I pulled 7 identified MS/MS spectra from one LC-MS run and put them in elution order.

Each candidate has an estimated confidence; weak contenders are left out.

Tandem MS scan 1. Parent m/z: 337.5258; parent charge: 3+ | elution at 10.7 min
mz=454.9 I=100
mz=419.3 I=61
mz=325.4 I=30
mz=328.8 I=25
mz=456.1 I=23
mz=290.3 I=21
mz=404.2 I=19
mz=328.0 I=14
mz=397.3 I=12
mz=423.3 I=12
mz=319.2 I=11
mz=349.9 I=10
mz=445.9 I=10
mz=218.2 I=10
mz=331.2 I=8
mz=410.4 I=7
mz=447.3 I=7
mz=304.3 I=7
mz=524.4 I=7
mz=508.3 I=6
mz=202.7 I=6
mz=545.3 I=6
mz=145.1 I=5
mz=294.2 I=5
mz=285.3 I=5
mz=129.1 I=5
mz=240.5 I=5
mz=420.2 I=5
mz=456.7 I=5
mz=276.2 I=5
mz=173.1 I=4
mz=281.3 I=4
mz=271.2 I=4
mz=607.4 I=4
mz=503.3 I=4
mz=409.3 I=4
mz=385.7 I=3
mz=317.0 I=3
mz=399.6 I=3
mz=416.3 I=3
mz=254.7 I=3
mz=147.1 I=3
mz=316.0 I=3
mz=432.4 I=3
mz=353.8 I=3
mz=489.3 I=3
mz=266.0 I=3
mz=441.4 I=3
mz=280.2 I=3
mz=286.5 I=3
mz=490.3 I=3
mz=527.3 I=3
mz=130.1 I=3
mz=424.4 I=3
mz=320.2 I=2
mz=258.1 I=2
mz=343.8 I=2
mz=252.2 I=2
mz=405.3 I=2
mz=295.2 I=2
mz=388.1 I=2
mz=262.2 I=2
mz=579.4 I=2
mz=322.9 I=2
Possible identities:
  VLHSAVAN[Deamidated]AK	secure, 98%
Annotation:
y1+ 147.1
y2+ 218.2
y4+ 404.2
y5+ 503.3
b5+ 508.3
b6+ 607.4
b8++ 397.3
b4-H2O+ 419.3
y4+ isotope 405.3
b4-H2O+ isotope 420.2

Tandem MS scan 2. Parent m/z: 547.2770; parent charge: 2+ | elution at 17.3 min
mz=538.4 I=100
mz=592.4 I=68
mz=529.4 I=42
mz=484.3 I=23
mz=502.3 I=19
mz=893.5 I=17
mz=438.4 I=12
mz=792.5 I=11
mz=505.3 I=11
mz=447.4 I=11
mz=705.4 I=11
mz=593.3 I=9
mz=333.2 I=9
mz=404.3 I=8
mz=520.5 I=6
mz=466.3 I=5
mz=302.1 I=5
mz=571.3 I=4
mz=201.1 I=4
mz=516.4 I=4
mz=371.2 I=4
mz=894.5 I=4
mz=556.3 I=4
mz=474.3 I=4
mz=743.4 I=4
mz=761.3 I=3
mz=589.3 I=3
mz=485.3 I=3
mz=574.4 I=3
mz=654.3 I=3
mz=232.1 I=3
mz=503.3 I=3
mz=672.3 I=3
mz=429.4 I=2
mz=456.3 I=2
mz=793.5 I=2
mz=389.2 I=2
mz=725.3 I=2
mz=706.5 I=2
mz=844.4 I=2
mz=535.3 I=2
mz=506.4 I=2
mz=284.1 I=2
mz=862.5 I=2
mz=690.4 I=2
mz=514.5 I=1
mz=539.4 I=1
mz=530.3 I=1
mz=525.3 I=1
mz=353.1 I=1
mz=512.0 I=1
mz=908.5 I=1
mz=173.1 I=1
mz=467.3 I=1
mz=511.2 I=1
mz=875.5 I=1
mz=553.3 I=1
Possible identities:
  AETSISTATGR	secure, 99%
Annotation:
y2+ 232.1
y3+ 333.2
y4+ 404.3
y5+ 505.3
y6+ 592.4
y7+ 705.4
y8+ 792.5
y9+ 893.5
y9++ 447.4
b2+ 201.1
b3+ 302.1
b4+ 389.2
b5+ 502.3
b6+ 589.3
b7+ 690.4
b8+ 761.3
b9+ 862.5
y6-H2O+ 574.4
y9-H2O++ 438.4
b4-H2O+ 371.2
b5-H2O+ 484.3
b6-H2O+ 571.3
b7-H2O+ 672.3
b8-H2O+ 743.4
a5+ 474.3
parent-H2O++ 538.4
b5-H2O+ isotope 485.3
b5+ isotope 503.3
y5+ isotope 506.4
y6+ isotope 593.3
y7+ isotope 706.5
y8+ isotope 793.5
y9+ isotope 894.5

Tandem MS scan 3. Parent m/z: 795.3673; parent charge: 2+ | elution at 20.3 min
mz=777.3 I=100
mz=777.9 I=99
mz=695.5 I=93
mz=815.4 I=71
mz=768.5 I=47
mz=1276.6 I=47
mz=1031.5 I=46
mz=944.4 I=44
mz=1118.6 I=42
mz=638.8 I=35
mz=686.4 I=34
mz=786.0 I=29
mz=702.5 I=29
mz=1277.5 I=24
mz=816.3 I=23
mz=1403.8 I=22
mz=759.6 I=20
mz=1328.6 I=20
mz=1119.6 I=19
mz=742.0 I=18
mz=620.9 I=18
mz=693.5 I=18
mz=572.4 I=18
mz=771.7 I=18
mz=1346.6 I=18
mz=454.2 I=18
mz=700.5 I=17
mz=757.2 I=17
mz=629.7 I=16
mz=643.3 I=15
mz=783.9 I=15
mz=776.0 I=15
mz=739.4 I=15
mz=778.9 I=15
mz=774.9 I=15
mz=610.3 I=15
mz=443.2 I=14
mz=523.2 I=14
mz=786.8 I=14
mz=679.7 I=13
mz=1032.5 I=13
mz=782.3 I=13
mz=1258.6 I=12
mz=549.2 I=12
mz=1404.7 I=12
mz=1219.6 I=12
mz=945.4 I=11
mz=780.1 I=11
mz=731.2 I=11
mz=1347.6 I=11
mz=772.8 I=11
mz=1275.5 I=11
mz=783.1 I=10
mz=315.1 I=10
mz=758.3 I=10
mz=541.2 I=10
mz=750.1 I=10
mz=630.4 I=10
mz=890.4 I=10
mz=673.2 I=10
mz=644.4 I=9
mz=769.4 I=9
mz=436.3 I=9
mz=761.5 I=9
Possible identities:
  EAIGTSSEN[Deamidated]GAEQAPK	secure, 99%
Annotation:
y4+ 443.2
y5+ 572.4
y6+ 643.3
y7+ 700.5
y8+ 815.4
y9+ 944.4
y10+ 1031.5
y11+ 1118.6
y12+ 1219.6
y12++ 610.3
y13+ 1276.6
y13++ 638.8
y14++ 695.5
b9+ 890.4
b13+ 1275.5
b14+ 1346.6
y14-H2O++ 686.4
b5-H2O+ 454.2
b14-H2O+ 1328.6
y13-H2O+ or b13-NH3+ 1258.6
y8+ isotope 816.3
y9+ isotope 945.4
y10+ isotope 1032.5
y11+ isotope 1119.6
y13+ isotope 1277.5
b14+ isotope 1347.6

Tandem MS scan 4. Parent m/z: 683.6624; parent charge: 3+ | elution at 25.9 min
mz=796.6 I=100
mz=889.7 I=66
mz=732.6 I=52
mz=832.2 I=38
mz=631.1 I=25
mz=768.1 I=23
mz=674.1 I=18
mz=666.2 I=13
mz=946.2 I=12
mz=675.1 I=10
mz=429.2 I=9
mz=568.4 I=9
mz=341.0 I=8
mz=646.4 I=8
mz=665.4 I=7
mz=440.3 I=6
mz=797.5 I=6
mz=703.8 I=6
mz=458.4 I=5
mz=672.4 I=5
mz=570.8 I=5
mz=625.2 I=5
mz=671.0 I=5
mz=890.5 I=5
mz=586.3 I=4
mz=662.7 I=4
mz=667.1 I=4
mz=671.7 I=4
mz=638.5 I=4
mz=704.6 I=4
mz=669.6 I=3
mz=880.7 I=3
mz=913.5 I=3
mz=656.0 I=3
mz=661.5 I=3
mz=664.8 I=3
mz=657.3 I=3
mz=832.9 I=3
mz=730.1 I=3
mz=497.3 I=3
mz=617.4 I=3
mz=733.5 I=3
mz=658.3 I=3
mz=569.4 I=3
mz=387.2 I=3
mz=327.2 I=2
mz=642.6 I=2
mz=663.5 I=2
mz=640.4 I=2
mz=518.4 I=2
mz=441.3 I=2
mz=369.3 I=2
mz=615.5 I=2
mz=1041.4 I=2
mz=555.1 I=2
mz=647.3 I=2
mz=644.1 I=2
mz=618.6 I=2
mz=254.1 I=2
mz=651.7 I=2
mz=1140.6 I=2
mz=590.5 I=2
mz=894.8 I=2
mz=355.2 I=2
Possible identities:
  GTIDAGAGN[Deamidated]GSSVAVSADKENK	secure, 98%
Annotation:
y4+ 518.4
y13++ 646.4
y15++ 732.6
y16++ 768.1
y17++ 796.6
y18++ 832.2
y19++ 889.7
y20++ 946.2
y20+++ 631.1
b4+ 387.2
b5+ 458.4
b7+ 586.3
b4-H2O+ 369.3
b5-H2O+ 440.3
b6-H2O+ 497.3
b7-H2O+ 568.4
b5-H2O+ isotope 441.3
b7-H2O+ isotope 569.4

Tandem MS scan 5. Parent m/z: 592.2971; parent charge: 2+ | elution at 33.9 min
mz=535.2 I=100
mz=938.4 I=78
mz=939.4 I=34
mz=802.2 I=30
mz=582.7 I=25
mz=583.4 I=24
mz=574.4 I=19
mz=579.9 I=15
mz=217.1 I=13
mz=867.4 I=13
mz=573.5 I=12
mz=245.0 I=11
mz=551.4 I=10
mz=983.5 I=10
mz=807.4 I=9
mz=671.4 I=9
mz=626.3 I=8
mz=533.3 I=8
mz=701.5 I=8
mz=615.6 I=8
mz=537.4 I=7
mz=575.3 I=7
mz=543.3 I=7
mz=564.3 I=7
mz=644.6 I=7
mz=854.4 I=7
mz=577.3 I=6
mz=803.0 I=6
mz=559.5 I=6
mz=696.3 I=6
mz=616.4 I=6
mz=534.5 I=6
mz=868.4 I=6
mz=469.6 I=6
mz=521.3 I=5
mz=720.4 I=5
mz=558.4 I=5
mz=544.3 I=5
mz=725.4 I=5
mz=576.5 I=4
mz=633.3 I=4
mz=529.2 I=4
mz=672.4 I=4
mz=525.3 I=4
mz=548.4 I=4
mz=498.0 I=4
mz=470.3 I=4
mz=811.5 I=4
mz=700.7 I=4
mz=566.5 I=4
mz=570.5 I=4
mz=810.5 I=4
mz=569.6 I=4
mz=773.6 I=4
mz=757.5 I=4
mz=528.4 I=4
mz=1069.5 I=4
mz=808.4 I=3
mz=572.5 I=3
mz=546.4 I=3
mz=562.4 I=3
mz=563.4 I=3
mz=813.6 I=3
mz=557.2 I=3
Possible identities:
  IMAGNYSDLAK at M+1	secure, 99%
Annotation:
y5+ 533.3
y6+ 696.3
y7+ 810.5
y8+ 867.4
y9+ 938.4
y10+ 1069.5
y10++ 535.2
b2+ 245.0
b6-NH3+ 633.3
b7-NH3+ 720.4
a2+ 217.1
parent-H2O++ 582.7
y8+ isotope 868.4
y9+ isotope 939.4

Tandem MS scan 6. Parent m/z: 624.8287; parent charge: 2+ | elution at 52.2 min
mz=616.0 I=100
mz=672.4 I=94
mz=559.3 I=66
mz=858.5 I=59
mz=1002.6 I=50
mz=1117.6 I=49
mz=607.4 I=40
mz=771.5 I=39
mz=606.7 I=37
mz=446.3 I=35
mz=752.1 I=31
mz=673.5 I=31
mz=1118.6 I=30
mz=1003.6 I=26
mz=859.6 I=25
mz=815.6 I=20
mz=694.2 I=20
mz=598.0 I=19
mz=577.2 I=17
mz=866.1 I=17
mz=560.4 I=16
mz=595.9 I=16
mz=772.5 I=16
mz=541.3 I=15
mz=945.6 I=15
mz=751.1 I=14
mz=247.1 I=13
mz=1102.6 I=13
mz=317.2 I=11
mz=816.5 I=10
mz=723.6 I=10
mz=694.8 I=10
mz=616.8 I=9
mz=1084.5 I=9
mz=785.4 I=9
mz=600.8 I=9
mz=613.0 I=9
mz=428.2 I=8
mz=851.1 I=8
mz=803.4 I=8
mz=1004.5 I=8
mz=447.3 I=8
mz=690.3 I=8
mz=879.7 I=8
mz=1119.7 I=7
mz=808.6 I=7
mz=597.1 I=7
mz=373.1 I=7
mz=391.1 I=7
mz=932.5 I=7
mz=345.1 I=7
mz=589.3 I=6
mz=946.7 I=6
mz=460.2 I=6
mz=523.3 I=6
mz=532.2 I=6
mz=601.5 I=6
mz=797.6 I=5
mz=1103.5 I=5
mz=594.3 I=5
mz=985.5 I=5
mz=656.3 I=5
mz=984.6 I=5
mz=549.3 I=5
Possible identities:
  MN[Deamidated]GSSVLLEAVK	secure, 98%
Annotation:
y3+ 317.2
y4+ 446.3
y5+ 559.3
y6+ 672.4
y7+ 771.5
y8+ 858.5
y9+ 945.6
y10+ 1002.6
y11+ 1117.6
b2+ 247.1
b4+ 391.1
b6+ 577.2
b7+ 690.3
b8+ 803.4
b9+ 932.5
b11+ 1102.6
y4-H2O+ 428.2
y5-H2O+ 541.3
y10-H2O+ 984.6
b4-H2O+ 373.1
b5-H2O+ 460.2
b8-H2O+ 785.4
b11-H2O+ 1084.5
a6+ 549.3
parent-H2O++ 616.0
y4+ isotope 447.3
y5+ isotope 560.4
y6+ isotope 673.5
y7+ isotope 772.5
y8+ isotope 859.6
y9+ isotope 946.7
y10+ isotope 1003.6
b11+ isotope 1103.5
y11+ isotope 1118.6

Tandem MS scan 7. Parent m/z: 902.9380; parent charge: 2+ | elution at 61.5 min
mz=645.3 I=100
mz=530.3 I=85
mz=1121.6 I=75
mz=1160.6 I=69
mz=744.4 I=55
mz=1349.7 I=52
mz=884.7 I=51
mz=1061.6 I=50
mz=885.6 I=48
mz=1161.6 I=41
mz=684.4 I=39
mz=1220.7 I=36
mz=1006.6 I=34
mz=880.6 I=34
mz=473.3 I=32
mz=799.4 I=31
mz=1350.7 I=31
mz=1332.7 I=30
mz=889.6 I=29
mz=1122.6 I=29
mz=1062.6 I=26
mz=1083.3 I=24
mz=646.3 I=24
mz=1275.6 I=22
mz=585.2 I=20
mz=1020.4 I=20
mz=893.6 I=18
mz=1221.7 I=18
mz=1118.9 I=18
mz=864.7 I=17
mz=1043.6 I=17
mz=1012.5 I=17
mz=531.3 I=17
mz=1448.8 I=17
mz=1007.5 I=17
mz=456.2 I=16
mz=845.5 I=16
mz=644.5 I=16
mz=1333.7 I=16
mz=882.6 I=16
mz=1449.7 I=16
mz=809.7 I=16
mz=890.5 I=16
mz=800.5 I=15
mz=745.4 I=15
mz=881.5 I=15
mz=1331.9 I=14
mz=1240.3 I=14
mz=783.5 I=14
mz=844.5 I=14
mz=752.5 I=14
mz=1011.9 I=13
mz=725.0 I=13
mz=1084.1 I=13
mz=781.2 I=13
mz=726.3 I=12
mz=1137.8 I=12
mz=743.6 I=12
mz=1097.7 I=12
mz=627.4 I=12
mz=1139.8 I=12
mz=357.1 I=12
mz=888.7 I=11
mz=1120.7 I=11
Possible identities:
  DAGLVEVDVYVN[Deamidated]GPGSGR	secure, 99%
Annotation:
y5+ 473.3
y6+ 530.3
y7+ 645.3
y8+ 744.4
y10+ 1006.6
y11+ 1121.6
y12+ 1220.7
y13+ 1349.7
y14+ 1448.8
y14++ 725.0
y17++ 845.5
b4+ 357.1
b5+ 456.2
b6+ 585.2
b7+ 684.4
b8+ 799.4
b10+ 1061.6
b11+ 1160.6
b12+ 1275.6
b13+ 1332.7
y7-H2O+ 627.4
b10-H2O+ 1043.6
y6+ isotope 531.3
y7+ isotope 646.3
y8+ isotope 745.4
b8+ isotope 800.5
y10+ isotope 1007.5
b10+ isotope 1062.6
y11+ isotope 1122.6
b11+ isotope 1161.6
y12+ isotope 1221.7
b13+ isotope 1333.7
y13+ isotope 1350.7
y14+ isotope 1449.7

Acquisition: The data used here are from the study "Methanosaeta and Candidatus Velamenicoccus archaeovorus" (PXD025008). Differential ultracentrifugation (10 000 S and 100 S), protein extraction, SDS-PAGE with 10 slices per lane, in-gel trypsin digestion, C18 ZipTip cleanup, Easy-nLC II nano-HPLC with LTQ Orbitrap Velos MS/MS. Proteolysis was carried out with trypsin. Mass spectrometer: LTQ Orbitrap Velos. Fragmentation method: CID. Fragment m/z values are accurate only to about 0.5.